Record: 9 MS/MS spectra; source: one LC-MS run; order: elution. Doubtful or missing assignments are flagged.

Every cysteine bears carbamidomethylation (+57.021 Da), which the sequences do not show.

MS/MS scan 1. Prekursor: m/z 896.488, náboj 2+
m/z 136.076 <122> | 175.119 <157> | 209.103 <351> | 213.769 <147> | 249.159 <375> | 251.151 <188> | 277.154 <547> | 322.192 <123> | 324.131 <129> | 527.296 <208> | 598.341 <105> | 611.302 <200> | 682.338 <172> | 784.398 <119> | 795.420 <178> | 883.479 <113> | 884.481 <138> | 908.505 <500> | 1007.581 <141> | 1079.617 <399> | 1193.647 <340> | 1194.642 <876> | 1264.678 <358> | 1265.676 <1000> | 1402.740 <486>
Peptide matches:
1) YLIHADAVILAAGGHNR via the M+1 peak (confidence 99%)
Interpreted peaks: 175.119 [y1+]; 611.302 [y6+]; 682.338 [y7+]; 795.420 [y8+]; 908.505 [y9+]; 1007.581 [y10+]; 1193.647 [y12+]; 1264.678 [y13+]; 277.154 [b2+]; 527.296 [b4+]; 598.341 [b5+]; 784.398 [b7+]; 883.479 [b8+]; 249.159 [a2+]; 209.103 [internal HA]; 251.151 [internal IH]; 324.131 [internal HAD]; 136.076 [imm(Y)]; 884.481 [b8+ 13C]; 1194.642 [y12+ 13C]; 1265.676 [y13+ 13C]

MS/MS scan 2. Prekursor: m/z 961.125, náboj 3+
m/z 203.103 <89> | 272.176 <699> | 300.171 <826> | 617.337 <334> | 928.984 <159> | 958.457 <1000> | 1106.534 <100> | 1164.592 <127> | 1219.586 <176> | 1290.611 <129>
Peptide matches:
1) IWTEATDEVQAAM(ox)KANFPEDNTINR via the M+1 peak (confidence 60%)
Interpreted peaks: 617.337 [y5+]; 958.457 [y8+]; 1290.611 [y11+]; 300.171 [b2+]; 272.176 [a2+]

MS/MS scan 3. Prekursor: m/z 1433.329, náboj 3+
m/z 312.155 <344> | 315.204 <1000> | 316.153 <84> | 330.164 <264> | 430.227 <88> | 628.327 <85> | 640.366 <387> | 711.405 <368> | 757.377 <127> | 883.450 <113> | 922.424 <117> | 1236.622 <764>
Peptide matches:
1) LSEVAQESSNPWNNAGTGHAALCELNYM(ox)PQQGDAPLDPAK via the M+1 peak (confidence 45%)
Interpreted peaks: 315.204 [y3+]; 430.227 [y4+]; 640.366 [y6+]; 711.405 [y7+]; 883.450 [y9+]; 1236.622 [y12+]; 330.164 [b3+]; 628.327 [b6+]; 757.377 [b7+]; 312.155 [b3-H2O+]

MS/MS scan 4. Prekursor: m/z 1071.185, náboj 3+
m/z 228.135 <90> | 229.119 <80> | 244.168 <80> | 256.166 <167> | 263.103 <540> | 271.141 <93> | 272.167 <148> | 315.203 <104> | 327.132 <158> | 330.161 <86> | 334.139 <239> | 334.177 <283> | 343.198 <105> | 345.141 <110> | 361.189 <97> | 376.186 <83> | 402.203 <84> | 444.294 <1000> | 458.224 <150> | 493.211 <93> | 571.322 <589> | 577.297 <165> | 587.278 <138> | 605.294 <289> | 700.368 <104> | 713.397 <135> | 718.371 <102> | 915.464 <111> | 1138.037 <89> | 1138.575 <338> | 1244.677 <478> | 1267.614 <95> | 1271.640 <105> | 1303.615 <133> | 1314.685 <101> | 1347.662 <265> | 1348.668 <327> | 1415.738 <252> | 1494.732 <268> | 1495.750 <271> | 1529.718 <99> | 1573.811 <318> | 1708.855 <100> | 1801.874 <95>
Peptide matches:
1) FDATGILFAGDDVTDEDAM(ox)RVLEPGDLGVR via the M+1 peak (confidence 60%)
Interpreted peaks: 444.294 [y4+]; 713.397 [y7+]; 1138.037 [y21++]; 1303.615 [y24++]; 263.103 [b2+]; 334.139 [b3+]; 605.294 [b6+]; 718.371 [b7+]; 587.278 [b6-H2O+]; 700.368 [b7-H2O+]; 577.297 [a6+]; 343.198 [internal ATGI]; 345.141 [internal DATG]

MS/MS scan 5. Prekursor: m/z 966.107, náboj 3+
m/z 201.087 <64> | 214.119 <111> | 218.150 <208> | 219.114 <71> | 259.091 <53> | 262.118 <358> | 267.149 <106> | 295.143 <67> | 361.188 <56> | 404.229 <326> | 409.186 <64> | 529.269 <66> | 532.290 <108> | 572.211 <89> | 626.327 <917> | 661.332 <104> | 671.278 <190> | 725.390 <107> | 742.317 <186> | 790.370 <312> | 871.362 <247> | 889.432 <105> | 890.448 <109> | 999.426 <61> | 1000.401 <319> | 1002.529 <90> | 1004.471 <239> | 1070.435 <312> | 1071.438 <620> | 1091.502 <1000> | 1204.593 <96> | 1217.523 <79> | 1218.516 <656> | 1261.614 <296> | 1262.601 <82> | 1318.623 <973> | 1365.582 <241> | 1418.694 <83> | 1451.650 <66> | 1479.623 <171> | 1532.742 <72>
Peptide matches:
1) GDFDHVAEQ(deam)AFFNVGGISDVEEQWAK (confidence 98%)
Interpreted peaks: 218.150 [y2+]; 404.229 [y3+]; 532.290 [y4+]; 661.332 [y5+]; 790.370 [y6+]; 889.432 [y7+]; 1004.471 [y8+]; 1091.502 [y9+]; 1204.593 [y10+]; 1261.614 [y11+]; 1318.623 [y12+]; 572.211 [b5+]; 671.278 [b6+]; 742.317 [b7+]; 871.362 [b8+]; 1000.401 [b9+]; 1071.438 [b10+]; 1218.516 [b11+]; 1365.582 [b12+]; 1479.623 [b13+]; 201.087 [internal AE]; 214.119 [internal NV]; 219.114 [internal AF]; 259.091 [internal EQ(deam)]; 262.118 [internal FN]; 267.149 [internal FF-CO]; 295.143 [internal FF]; 361.188 [internal FNV]; 409.186 [internal FFN]

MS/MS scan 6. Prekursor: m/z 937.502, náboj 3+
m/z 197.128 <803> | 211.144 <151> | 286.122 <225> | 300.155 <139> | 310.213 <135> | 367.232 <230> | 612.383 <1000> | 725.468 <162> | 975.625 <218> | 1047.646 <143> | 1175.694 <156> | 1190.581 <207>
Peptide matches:
1) GMPVLGICNGFQM(ox)LVEAHLLPGGLIR via the M+2 peak (confidence 45%)
2) GM(ox)PVLGICNGFQMLVEAHLLPGGLIR via the M+2 peak (confidence 5%)
3) GMPVLGICN(deam)GFQM(ox)LVEAHLLPGGLIR via the M+1 peak (confidence 5%)
Interpreted peaks (first sequence): 612.383 [y6+]; 725.468 [y7+]; 1175.694 [y11+]; 286.122 [b3+]; 197.128 [internal PV]; 211.144 [internal LP]; 300.155 [internal VEA]; 310.213 [internal PVL]; 367.232 [internal PVLG]

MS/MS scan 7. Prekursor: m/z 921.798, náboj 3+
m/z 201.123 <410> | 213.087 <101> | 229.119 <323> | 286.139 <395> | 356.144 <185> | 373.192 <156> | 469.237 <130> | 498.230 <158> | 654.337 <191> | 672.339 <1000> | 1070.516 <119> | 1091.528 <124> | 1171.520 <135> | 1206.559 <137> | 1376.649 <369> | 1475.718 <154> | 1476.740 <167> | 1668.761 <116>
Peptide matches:
1) DLGFSVPEELSIVGIDGHELGEFFR via the M+1 peak (confidence 90%)
Interpreted peaks: 1091.528 [y9+]; 1206.559 [y10+]; 1376.649 [y12+]; 1475.718 [y13+]; 229.119 [b2+]; 286.139 [b3+]; 201.123 [a2+]; 356.144 [internal PEE]

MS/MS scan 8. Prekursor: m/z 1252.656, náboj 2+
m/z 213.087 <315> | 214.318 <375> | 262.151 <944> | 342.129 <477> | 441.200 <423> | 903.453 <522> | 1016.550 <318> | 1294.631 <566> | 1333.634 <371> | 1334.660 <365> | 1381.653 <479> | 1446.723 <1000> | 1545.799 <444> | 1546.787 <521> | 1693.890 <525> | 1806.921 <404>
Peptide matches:
1) AVSPDEVLFVIDAMIGQDAVNTAK via the M+1 peak (confidence 60%)
Interpreted peaks: 903.453 [y9+]; 1016.550 [y10+]; 1333.634 [y13+]; 1446.723 [y14+]; 1545.799 [y15+]; 342.129 [internal PDE]; 441.200 [internal PDEV]

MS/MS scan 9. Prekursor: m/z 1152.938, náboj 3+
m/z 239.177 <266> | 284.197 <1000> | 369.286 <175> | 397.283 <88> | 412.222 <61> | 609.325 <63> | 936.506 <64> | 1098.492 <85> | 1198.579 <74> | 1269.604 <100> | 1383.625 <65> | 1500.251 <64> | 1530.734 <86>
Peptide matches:
1) LAVIPGDGIGPEVIAEAEKVLDAVTADSDVTFDK via the M+2 peak (confidence 60%)
Interpreted peaks: 609.325 [y5+]; 1098.492 [y10+]; 1383.625 [y13+]; 284.197 [b3+]; 397.283 [b4+]; 369.286 [a4+]

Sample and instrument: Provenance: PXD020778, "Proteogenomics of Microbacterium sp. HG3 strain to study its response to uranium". Species of origin: Microbacterium sp. Sample conditions: strain: HG3. The protease here was trypsin. Mass spectrometer used: Q Exactive HF.